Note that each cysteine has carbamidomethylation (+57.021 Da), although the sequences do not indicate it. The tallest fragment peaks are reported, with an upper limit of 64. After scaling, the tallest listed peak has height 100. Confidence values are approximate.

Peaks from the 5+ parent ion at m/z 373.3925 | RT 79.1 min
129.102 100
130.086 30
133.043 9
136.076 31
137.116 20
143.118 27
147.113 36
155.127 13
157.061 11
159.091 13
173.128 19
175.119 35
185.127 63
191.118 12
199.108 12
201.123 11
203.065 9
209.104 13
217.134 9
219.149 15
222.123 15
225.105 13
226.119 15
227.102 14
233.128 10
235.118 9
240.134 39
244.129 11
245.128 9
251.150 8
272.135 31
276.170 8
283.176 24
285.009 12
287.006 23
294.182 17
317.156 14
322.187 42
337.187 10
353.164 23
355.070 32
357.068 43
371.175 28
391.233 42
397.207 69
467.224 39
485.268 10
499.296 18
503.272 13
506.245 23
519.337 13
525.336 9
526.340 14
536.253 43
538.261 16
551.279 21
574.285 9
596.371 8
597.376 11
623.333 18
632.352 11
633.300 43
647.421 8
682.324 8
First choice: QKMPEDGLSDDKKPFK, 90%
PTMs: none | Mass error: +0.9 ppm | Matched intensity: 23% | Bonds covered: 5 of 15 | Protein match: Caldesmon (CALD1, Q05682) | Organism: Homo sapiens | Observed mass: 1861.926 Da | Order not fixed by the main ion series: Q1-D11
Fragment ions:
129.102: y1-H2O
130.086: y1-NH3
147.113: y1
240.134: b2-NH3
276.170: y2-H2O
294.182: y2
371.175: b3-NH3
391.233: y3
519.337: y4
647.421: y5

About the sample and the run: Derived from Homo sapiens. Conditions of this sample: material: eutopic endometrial stromal cells; method: SILAC spike-in standard, Q Exactive LC-MS/MS. Digestion: trypsin. Spectra were acquired by HCD fragmentation.